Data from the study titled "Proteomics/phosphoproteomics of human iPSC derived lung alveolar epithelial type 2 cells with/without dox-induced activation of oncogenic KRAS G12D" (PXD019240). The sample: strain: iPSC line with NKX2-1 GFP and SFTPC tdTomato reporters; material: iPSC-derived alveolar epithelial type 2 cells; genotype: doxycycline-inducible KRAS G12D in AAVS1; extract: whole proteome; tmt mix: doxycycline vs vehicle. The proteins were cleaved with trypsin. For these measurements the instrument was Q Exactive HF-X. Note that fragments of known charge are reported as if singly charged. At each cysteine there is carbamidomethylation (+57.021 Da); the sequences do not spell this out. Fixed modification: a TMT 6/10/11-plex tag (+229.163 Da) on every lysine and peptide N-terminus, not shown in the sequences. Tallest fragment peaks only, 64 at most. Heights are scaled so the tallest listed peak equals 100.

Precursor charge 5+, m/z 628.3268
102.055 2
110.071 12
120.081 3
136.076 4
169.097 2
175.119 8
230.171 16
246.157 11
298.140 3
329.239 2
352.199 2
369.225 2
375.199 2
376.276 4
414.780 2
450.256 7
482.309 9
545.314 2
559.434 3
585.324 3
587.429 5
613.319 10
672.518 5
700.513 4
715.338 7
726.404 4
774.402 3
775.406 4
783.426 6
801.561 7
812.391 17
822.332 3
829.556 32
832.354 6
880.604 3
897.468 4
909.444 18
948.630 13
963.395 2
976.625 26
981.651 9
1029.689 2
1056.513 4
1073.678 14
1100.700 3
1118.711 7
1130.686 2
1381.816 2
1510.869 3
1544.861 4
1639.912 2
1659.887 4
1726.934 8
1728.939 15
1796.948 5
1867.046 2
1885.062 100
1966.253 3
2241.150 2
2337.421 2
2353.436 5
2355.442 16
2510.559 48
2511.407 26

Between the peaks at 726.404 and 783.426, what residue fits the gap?
The interval measures 57.022 and matches glycine (G), residue mass 57.021.

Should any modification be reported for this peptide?
None to report.

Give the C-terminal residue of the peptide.
Residue: lysine (K).

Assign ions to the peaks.
immonium E 102.06; immonium H 110.07; immonium F 120.08; immonium Y 136.08; intact tag 230.17; y1 376.28; b2 450.26; a3 585.32; b3 613.32; b4 726.40; b5 783.43; y3 880.60; b6 897.47; y4 981.65; y5-H2O 1100.70; y5 1118.71; y9 1544.86; y10 1659.89; y11 1796.95; y15 2241.15

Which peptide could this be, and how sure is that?
GYYLGNPAEFHDSSDHHTFKK
Conf.: 0.99
Could also be: none

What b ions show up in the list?
b2, b3, b4, b5 and b6.

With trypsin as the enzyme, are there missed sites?
Yes, 1: after K20.